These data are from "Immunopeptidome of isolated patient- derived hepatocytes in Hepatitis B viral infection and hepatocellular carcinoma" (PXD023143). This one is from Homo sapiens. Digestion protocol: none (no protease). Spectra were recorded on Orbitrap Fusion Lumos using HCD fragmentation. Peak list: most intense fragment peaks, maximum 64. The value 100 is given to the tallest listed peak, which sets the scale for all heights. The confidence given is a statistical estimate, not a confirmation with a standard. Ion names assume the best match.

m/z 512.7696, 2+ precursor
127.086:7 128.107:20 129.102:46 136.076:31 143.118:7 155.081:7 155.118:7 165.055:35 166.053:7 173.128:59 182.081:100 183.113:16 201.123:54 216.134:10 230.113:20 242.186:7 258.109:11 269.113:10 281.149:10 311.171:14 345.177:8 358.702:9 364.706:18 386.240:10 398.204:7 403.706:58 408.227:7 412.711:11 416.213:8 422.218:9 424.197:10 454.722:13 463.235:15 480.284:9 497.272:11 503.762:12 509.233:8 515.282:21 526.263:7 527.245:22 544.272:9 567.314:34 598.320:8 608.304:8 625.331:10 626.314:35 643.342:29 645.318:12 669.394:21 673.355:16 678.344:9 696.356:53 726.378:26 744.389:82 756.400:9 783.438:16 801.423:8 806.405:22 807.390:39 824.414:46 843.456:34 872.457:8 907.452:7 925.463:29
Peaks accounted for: Y immonium at 136.076, a2 at 173.128, y1 at 182.081, b2-H2O at 183.113, b2 at 201.123, int SK at 216.134, int TQ at 230.113, int QE at 258.109, y2 at 281.149, b3-H2O at 311.171, int ESK at 345.177, int SKAV at 386.240, y7-H2O++ at 403.706, y7++ at 412.711, int ESKA at 416.213, y8-NH3++ at 454.722, y8++ at 463.235, y4 at 480.284, precursor-H2O++ at 503.762, b5-H2O at 527.245, y5 at 567.314, b6 at 673.355, y6-H2O at 678.344, y6 at 696.356, b7-H2O at 726.378, b7 at 744.389, y7-H2O at 806.405, y7-NH3 at 807.390, y7 at 824.414, b8 at 843.456, y8-H2O at 907.452, y8 at 925.463
Candidate sequences:
- VTQESKAVY (99%)
PTMs: none; Chemical formula: C45H73N11O16; Monoisotopic mass: 1023.5237 Da; Mass error: +0.9 ppm; Cleavages seen: 8 of 8; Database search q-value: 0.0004; Protein: Extended synaptotagmin-1 (ESYT1, Q9BSJ8); Location: 510-518; Order not fixed by the main ion series: none